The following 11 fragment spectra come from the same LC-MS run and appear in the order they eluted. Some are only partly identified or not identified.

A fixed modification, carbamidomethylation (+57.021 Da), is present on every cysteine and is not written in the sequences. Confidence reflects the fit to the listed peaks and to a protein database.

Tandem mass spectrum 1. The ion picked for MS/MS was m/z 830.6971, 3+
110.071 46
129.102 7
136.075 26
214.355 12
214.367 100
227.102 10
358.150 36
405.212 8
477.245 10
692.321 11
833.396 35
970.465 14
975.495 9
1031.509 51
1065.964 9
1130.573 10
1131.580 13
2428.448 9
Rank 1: YGHFSLATESM(+15.99)YDHPMQWGSK as its M+2 isotope
Assignment confidence: 60%
Assigned peaks: Imm-H = 110.071; y(1)-H2O = 129.102; Imm-Y = 136.075; b(3) = 358.150; y(4) = 477.245; y(7) = 833.396; y(18)++ = 1065.964

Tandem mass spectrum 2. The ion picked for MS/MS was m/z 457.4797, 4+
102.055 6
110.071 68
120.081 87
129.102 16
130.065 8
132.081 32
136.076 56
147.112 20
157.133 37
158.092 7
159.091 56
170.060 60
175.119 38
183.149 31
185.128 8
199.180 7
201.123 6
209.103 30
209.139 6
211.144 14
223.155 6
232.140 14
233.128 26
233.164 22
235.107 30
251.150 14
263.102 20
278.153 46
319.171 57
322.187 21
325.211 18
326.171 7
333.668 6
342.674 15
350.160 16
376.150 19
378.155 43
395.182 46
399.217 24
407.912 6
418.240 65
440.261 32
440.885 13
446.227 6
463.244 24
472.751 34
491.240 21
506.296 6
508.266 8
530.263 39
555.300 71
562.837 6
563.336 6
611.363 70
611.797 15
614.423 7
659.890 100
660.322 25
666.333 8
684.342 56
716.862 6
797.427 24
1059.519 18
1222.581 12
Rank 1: WAHLPYDFLGHVS(+27.99)TR
Assignment confidence: 50%
Could also be: WAHLPYDFLGHVST(+27.99)R (confidence 35%)
Assigned peaks, taking the likeliest candidate: Imm-H = 110.071; Imm-F = 120.081; Imm-Y = 136.076; y(1)-NH3 = 158.092; Imm-W = 159.091; y(1) = 175.119; int AHL = 322.187; y(6)-H2O++ = 333.668; y(6)++ = 342.674; int PYD = 376.150; b(3) = 395.182; y(7)++ = 399.217; y(8)++ = 472.751; b(4) = 508.266; y(9)++ = 530.263; y(10)++ = 611.797; y(11)++ = 660.322; y(6)-H2O = 666.333; y(6) = 684.342; y(12)++ = 716.862; y(7) = 797.427; y(9) = 1059.519; y(10) = 1222.581

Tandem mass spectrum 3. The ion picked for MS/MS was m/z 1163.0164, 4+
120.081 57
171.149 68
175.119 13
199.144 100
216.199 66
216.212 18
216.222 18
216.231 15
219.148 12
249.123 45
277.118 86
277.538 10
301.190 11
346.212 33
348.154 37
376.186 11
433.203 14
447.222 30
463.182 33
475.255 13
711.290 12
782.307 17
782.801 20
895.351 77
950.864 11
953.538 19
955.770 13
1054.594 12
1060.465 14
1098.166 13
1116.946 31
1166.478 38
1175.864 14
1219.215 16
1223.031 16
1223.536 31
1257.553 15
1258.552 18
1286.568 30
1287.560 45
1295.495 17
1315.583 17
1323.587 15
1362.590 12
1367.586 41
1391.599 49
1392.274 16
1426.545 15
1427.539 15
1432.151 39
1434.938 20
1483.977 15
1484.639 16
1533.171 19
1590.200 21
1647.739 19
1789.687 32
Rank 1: VVFEADESDESFLNSN(+0.98)PHLAIVTNVEPEHMEYYEYDEER as its M+2 isotope
Assignment confidence: 65%
Could also be: VVFEADESDESFLN(+0.98)SNPHLAIVTNVEPEHMEYYEYDEER as its M+2 isotope (confidence 20%)
Assigned peaks, taking the likeliest candidate: Imm-F = 120.081; a(2) = 171.149; y(1) = 175.119; b(2) = 199.144; int FE-CO = 249.123; int FE = 277.118; b(3) = 346.212; int FEA = 348.154; int VFE = 376.186; y(3) = 433.203; int VFEA = 447.222; int FEAD = 463.182; b(4) = 475.255; y(5) = 711.290; y(11)++ = 782.307; y(13)++ = 895.351; y(14)-H2O++ = 950.864; y(26)+++ = 1060.465; y(27)+++ = 1098.166; y(17)++ = 1116.946; y(8) = 1166.478; y(30)+++ = 1219.215; y(19)++ = 1223.031; y(19)++ iso1 = 1223.536; y(31)+++ = 1257.553; y(20)++ = 1258.552; y(32)+++ = 1286.568; y(9) = 1295.495; y(35)+++ = 1391.599; y(10) = 1426.545; y(10) iso1 = 1427.539; y(23)++ = 1432.151; y(25)++ = 1533.171; y(26)++ = 1590.200; y(13) = 1789.687

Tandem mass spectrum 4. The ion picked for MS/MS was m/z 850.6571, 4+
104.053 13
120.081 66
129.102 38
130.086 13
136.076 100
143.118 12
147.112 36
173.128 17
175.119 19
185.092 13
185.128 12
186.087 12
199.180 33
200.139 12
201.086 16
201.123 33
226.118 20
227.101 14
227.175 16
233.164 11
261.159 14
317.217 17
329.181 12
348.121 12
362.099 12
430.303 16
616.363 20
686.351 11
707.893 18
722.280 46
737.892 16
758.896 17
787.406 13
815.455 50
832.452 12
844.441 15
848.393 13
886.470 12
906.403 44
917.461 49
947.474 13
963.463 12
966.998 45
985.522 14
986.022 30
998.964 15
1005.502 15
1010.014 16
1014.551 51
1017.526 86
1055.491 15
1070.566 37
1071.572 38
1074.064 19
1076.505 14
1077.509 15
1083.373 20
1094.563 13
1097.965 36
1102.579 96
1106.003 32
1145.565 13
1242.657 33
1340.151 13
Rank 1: AEMM(+31.99)QVMDDIGLTVM(+15.99)LGHHEVAQAQGEIGIK
Assignment confidence: 55%
Could also be: AEM(+31.99)MQVMDDIGLTVM(+15.99)LGHHEVAQAQGEIGIK (confidence 35%)
Assigned peaks, taking the likeliest candidate: Imm-M = 104.053; y(1)-H2O = 129.102; y(1)-NH3 = 130.086; y(1) = 147.112; int TV-CO = 173.128; int QG = 186.087; b(2) = 201.086; int TV = 201.123; y(3) = 317.217; int MDD = 362.099; y(4) = 430.303; y(6) = 616.363; b(6) = 722.280; y(14)++ = 758.896; y(15)++ = 787.406; y(8) = 815.455; y(17)++ = 917.461; y(18)++ = 966.998; y(19)-CH4SO++ = 985.522; y(19)-CH4SO++ iso1 = 986.022; y(10) = 1014.551; y(19)++ = 1017.526; y(20)++ = 1074.064; b(9) = 1083.373; y(21)++ = 1102.579; y(12) = 1242.657

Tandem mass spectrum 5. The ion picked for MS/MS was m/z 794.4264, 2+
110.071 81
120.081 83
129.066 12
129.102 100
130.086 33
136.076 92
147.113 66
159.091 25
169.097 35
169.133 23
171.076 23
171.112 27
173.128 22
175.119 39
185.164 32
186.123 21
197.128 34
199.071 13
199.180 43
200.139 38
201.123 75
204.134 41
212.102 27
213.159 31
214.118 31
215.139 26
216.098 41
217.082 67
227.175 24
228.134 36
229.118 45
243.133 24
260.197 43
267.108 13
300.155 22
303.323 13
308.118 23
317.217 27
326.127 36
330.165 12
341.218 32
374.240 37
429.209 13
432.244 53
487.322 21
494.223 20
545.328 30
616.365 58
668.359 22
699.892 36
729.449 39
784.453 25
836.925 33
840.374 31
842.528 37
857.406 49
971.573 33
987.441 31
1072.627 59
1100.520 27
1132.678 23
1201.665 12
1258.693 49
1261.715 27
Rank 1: GMHEDVAVFIINLK as its M+2 isotope
Assignment confidence: 75%
Assigned peaks: Imm-H = 110.071; Imm-F = 120.081; y(1)-H2O = 129.102; y(1)-NH3 = 130.086; y(1) = 147.113; y(2) = 260.197; b(3)-H2O = 308.118; b(3) = 326.127; y(3) = 374.240; y(4) = 487.322

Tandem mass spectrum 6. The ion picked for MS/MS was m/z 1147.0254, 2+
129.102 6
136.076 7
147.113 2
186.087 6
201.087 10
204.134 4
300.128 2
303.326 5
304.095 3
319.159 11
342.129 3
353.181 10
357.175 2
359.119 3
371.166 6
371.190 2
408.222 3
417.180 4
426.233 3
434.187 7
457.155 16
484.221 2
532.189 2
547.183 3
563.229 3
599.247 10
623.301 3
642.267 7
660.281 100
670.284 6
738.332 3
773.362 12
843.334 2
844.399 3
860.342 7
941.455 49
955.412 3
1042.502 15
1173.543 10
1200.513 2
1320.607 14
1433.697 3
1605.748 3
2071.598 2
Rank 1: EALGMDAGDIFMTPALPEDN(+0.98)GK
Assignment confidence: 99%
Modified residues: deamidation on N20 | Calculated monoisotopic mass: 2292.0290 Da | Bond coverage: 16 of 21 | Order taken from the database: E1-A2, L3-G4, M5-A7, G8-D9
Assigned peaks: y(1)-H2O = 129.102; y(1) = 147.113; b(2) = 201.087; y(2) = 204.134; int GMD = 304.095; y(3) = 319.159; int PED = 342.129; b(4)-H2O = 353.181; int AGDI = 357.175; int DAGD = 359.119; b(4) = 371.190; int LGMD = 417.180; y(4) = 434.187; int PEDN(+0.98) = 457.155; b(5)-H2O = 484.221; y(5) = 563.229; b(6)-H2O = 599.247; int PALPED = 623.301; y(6)-H2O = 642.267; y(6) = 660.281; b(7)-H2O = 670.284; y(7) = 773.362; y(8) = 844.399; b(9) = 860.342; y(9) = 941.455; b(10)-H2O = 955.412; y(10) = 1042.502; y(11) = 1173.543; y(12) = 1320.607; y(13) = 1433.697; y(15) = 1605.748

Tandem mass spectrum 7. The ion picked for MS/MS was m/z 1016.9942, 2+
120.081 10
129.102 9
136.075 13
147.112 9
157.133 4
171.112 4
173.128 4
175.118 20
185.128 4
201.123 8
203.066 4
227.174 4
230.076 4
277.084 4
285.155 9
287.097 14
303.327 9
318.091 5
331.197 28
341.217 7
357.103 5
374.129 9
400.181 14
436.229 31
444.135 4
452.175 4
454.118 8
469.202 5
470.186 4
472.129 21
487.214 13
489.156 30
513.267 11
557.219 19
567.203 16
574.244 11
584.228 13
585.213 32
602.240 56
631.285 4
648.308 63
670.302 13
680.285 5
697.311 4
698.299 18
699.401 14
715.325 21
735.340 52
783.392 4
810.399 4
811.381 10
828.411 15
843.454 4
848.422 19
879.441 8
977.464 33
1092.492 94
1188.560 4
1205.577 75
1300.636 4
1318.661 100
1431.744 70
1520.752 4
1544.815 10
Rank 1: DSN(+0.98)GNIILIDELSPDNFR
Assignment confidence: 98%
Modified residues: deamidation on N3 | Calculated monoisotopic mass: 2031.9749 Da | Bond coverage: 13 of 17 | Order taken from the database: D1-S2, G4-N5, P14-D15, N16-F17
Assigned peaks: Imm-F = 120.081; int LS-CO = 173.128; y(1) = 175.118; int LS = 201.123; b(2) = 203.066; int II = 227.174; int DN = 230.076; int GNI = 285.155; int N(+0.98)GN = 287.097; b(3) = 318.091; int NII = 341.217; b(4)-H2O = 357.103; int SN(+0.98)GN = 374.129; int N(+0.98)GNI = 400.181; y(3) = 436.229; b(5)-NH3 = 472.129; b(5) = 489.156; a(6) = 574.244; b(6)-H2O = 584.228; b(6)-NH3 = 585.213; b(6) = 602.240; y(5)-NH3 = 631.285; y(5) = 648.308; b(7)-H2O = 697.311; b(7)-NH3 = 698.299; b(7) = 715.325; y(6) = 735.340; b(8)-H2O = 810.399; b(8)-NH3 = 811.381; b(8) = 828.411; y(7) = 848.422; y(8) = 977.464; y(9) = 1092.492; y(10)-NH3 = 1188.560; y(10) = 1205.577; y(11) = 1318.661; y(12) = 1431.744; y(13) = 1544.815

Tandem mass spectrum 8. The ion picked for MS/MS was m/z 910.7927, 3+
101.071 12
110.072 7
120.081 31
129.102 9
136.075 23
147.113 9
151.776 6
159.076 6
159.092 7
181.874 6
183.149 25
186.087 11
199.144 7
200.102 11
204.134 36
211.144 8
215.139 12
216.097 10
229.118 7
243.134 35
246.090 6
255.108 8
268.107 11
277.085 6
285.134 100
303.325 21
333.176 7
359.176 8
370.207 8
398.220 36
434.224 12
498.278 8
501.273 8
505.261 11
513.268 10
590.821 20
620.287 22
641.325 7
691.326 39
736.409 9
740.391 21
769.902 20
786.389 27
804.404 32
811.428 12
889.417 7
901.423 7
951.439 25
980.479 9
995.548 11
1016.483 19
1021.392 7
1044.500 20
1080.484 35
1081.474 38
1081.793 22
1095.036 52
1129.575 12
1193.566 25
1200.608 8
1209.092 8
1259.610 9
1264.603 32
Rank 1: ELVDYMITDIAN(+0.98)TGGRFLKQEEGK as its M+2 isotope
Assignment confidence: 25%
Could also be: ELVDYMITDIANTGGRFLKQ(+0.98)EEGK as its M+2 isotope (confidence 20%); ELVDYMITDIANTGGRFLKQEEGK as its M+3 isotope (confidence 15%)
Assigned peaks, taking the likeliest candidate: Imm-Q = 101.071; Imm-F = 120.081; y(1)-H2O = 129.102; Imm-Y = 136.075; y(1) = 147.113; y(2) = 204.134; a(2) = 215.139; int TGG = 216.097; b(2) = 243.134; y(3) = 333.176; b(5) = 620.287; b(9) = 1080.484; b(10) = 1193.566; b(11) = 1264.603

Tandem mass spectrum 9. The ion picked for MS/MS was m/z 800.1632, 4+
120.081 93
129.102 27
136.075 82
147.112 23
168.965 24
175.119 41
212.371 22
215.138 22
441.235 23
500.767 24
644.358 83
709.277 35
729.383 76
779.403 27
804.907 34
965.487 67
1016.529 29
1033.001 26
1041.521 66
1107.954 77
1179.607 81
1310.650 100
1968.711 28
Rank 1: KVSGVSGNLSSVGSDTLANLMTLWAEEFKR as its M+1 isotope
Assignment confidence: 90%
Modified residues: none | Calculated monoisotopic mass: 3195.6234 Da | Bond coverage: 9 of 29 | Order taken from the database: K1-N8, L9-S11, G13-L17, A18-L20, T22-L23, A25-K29
Assigned peaks: Imm-F = 120.081; y(1) = 175.119; int TL = 215.138; b(8) = 729.383; y(6) = 779.403; y(13)++ = 804.907; y(7) = 965.487; b(11) = 1016.529; y(18)-NH3++ = 1033.001; y(18)++ = 1041.521; y(9) = 1179.607; y(10) = 1310.650

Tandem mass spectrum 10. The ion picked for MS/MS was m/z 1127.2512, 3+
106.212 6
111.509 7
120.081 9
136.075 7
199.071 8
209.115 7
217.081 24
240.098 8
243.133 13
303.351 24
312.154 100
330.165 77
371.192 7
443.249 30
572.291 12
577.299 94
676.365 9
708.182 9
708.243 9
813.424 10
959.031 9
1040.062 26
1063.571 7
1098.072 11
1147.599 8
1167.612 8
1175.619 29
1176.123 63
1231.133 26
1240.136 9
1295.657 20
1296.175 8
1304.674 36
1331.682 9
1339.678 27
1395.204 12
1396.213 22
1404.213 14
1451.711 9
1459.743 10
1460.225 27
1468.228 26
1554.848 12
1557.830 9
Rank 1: DTLIEQAEQGVDYFTIHAGLLLHHVPMTTK as its M+2 isotope
Assignment confidence: 90%
Modified residues: none | Calculated monoisotopic mass: 3376.7126 Da | Bond coverage: 12 of 29 | Order taken from the database: D1-T2, A7-Q9, G10-D12, Y13-I16, H17-L21, L22-H23, P26-K30
Assigned peaks: Imm-F = 120.081; Imm-Y = 136.075; b(2)-H2O = 199.071; b(2) = 217.081; int IE = 243.133; b(3)-H2O = 312.154; b(3) = 330.165; int IEQ = 371.192; b(4) = 443.249; b(5) = 572.291; y(5) = 577.299; y(6) = 676.365; y(7) = 813.424; y(18)++ = 1040.062; y(9) = 1063.571; y(21)++ = 1175.619; y(21)++ iso1 = 1176.123; y(22)-NH3++ = 1231.133; y(23)-NH3++ = 1295.657; y(24)++ = 1339.678; y(25)-NH3++ = 1395.204; y(26)++ = 1468.228; y(14) = 1554.848

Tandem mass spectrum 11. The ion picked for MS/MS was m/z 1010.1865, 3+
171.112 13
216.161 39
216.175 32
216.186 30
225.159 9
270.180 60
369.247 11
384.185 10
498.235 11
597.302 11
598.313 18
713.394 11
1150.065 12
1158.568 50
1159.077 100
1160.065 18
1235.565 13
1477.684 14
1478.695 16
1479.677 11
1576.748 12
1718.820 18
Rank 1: GIVVMNVPTANTIAAVELTMAHM(+15.99)LSCVR(+14.02)
Assignment confidence: 20%
Could also be: GIVVMNVPTANTIAAVELTM(+15.99)AHMLSCVR(+14.02) (confidence 10%); GIVVMNVPTANTIAAVE(+14.02)LTM(+15.99)AHMLSCVR (confidence 10%)
Assigned peaks, taking the likeliest candidate: b(2) = 171.112; b(3) = 270.180; b(4) = 369.247; int PTAN = 384.185; b(6)-NH3 = 597.302; int PTANTI = 598.313; b(7) = 713.394; y(21)-NH3++ = 1150.065; y(21)++ = 1158.568; y(21)++ iso1 = 1159.077; y(10) = 1235.565; y(12) = 1477.684; y(12) iso1 = 1478.695; y(13) = 1576.748; y(15) = 1718.820

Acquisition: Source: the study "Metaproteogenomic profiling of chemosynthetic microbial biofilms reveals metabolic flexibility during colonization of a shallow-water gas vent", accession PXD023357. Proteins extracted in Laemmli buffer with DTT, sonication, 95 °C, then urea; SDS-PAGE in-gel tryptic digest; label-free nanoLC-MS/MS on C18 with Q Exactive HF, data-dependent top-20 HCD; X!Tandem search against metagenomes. Proteolysis: trypsin.